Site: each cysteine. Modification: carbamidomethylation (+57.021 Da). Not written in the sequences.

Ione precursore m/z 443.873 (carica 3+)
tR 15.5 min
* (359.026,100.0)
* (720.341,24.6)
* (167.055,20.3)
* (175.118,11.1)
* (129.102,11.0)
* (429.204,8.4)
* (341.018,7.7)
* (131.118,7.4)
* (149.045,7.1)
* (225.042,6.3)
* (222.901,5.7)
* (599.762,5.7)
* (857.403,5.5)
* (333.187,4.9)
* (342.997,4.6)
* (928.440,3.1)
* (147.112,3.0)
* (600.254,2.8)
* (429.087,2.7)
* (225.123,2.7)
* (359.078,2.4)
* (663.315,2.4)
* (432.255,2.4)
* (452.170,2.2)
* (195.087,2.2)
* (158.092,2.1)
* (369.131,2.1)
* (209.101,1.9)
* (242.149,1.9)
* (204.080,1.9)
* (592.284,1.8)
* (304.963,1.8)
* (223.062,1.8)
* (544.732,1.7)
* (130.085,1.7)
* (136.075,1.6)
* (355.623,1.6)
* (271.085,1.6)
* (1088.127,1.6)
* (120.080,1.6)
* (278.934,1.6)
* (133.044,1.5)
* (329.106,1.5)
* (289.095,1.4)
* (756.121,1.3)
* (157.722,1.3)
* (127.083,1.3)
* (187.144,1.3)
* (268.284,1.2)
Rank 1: IQCAHGACVASR
Chance of being right: 0.99
Theoretical neutral mass: 1328.6078 Da | Matched intensity: 29% | Backbone bonds with an ion: 9 of 11 | Protein: GDP-fucose protein O-fucosyltransferase 4 (Fut11, Q8BHC9) | Residues: 92-103 | Order not shown by the fragments: I1-Q2, A10-S11
Peaks accounted for:
* (359.026,100.0) <?>
* (720.341,24.6) <y7>
* (167.055,20.3) <?>
* (175.118,11.1) <y1>
* (129.102,11.0) <?>
* (429.204,8.4) <y8 2+>
* (341.018,7.7) <?>
* (131.118,7.4) <?>
* (149.045,7.1) <?>
* (225.042,6.3) <?>
* (222.901,5.7) <?>
* (599.762,5.7) <y11-H2O 2+>
* (857.403,5.5) <y8>
* (333.187,4.9) <y3>
* (342.997,4.6) <?>
* (928.440,3.1) <y9>
* (147.112,3.0) <?>
* (600.254,2.8) <y11-NH3 2+>
* (429.087,2.7) <?>
* (225.123,2.7) <b2-NH3>
* (359.078,2.4) <?>
* (663.315,2.4) <y6>
* (432.255,2.4) <y4>
* (452.170,2.2) <?>
* (195.087,2.2) <?>
* (158.092,2.1) <y1-NH3>
* (369.131,2.1) <internal CAH>
* (209.101,1.9) <?>
* (242.149,1.9) <b2>
* (204.080,1.9) <?>
* (592.284,1.8) <y5>
* (304.963,1.8) <?>
* (223.062,1.8) <?>
* (544.732,1.7) <y10 2+>
* (130.085,1.7) <?>
* (136.075,1.6) <?>
* (355.623,1.6) <?>
* (271.085,1.6) <?>
* (1088.127,1.6) <?>
* (120.080,1.6) <?>
* (278.934,1.6) <?>
* (133.044,1.5) <C(cam) immonium>
* (329.106,1.5) <?>
* (289.095,1.4) <internal GAC>
* (756.121,1.3) <?>
* (157.722,1.3) <?>
* (127.083,1.3) <?>
* (187.144,1.3) <?>
* (268.284,1.2) <?>

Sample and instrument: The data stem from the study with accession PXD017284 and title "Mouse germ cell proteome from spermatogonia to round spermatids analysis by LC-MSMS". Sample: Mus musculus. Proteomic profiling of mouse male germ cells isolated at nine sub-stages of spermatogenesis, from spermatogonia through meiosis to round spermatids. Each sample's peptides were split into five high-pH fractions and each fraction was analysed three times. Recorded for this sample: material: male germ cells; fraction: fraction 3. enzyme=trypsin. MS/MS on Q Exactive HF, fragmentation by HCD.